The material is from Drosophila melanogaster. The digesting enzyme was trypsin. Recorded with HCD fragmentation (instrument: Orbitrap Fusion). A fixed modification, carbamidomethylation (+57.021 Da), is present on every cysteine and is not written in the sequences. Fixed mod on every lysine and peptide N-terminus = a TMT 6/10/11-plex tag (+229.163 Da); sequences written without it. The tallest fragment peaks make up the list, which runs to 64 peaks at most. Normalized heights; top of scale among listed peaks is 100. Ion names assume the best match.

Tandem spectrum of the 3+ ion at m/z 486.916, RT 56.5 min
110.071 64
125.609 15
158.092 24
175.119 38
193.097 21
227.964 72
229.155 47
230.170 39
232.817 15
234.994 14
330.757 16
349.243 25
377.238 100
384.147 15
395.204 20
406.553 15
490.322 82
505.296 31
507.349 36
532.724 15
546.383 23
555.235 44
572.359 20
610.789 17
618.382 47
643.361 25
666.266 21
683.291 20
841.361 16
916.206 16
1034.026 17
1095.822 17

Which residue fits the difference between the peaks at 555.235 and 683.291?
Gap: 128.056 | Match: glutamine (Q) | Residue mass: 128.059

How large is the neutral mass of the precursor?
First m/z − 1.00728, then × 3: 1457.726 Da.

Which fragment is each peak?
175.119 (y(1)), 395.204 (y(3)), 555.235 (y(4)), 683.291 (y(5)), 841.361 (y(7)), 377.238 (b(1)), 490.322 (b(2)), 618.382 (b(3)), 158.092 (y(1)-17), 666.266 (y(5)-17), 349.243 (a(1)), 230.170 (tag ion)

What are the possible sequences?
FLQASQCGYR
Posterior probability: 99%